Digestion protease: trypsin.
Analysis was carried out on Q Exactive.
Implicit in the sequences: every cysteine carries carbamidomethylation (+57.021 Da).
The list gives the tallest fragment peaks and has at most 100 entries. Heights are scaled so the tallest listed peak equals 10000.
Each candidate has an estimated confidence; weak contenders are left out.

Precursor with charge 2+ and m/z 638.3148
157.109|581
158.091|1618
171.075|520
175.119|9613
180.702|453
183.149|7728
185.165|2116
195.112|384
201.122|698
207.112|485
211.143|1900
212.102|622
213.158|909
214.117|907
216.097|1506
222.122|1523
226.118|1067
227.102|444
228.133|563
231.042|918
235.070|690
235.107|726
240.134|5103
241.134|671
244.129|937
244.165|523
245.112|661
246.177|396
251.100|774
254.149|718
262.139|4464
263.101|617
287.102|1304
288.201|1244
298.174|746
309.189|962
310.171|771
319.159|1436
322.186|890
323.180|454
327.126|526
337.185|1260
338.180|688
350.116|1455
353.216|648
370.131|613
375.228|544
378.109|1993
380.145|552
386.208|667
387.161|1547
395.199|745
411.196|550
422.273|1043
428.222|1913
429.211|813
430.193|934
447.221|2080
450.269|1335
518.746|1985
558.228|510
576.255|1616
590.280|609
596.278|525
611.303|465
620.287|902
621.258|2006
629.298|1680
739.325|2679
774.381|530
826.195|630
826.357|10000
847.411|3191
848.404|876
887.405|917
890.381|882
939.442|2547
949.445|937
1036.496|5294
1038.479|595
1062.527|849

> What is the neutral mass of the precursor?
Applying (m/z − 1.00728) × 2 yields 1274.615 Da.

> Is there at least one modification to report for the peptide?
Modified: yes (cyclisation to pyroglutamate on the N-terminus).

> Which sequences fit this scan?
[Gln->pyro-Glu]-QKPISYEQGDK
Confidence: confident, 99%

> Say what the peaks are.
222.122 is b2-H2O, 240.134 is b2, 244.129 is y2-H2O, 245.112 is y2-NH3, 262.139 is y2, 298.174 is int. PIS, 309.189 is a3, 319.159 is y3, 337.185 is b3, 380.145 is int. SYE, 422.273 is a4, 429.211 is y4-H2O, 430.193 is y4-NH3, 447.221 is y4, 450.269 is b4, 518.746 is y9²⁺, 576.255 is y5, 590.280 is int. PISYE, 629.298 is p-H2O²⁺, 739.325 is y6, 826.357 is y7, 939.442 is y8, 1036.496 is y9

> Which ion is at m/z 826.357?
At m/z 826.357 the ion is y7, which denotes the last 7 residues (SYEQGDK), charge 1+.

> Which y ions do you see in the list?
y2, y3, y4, y5, y6, y7, y8 and y9.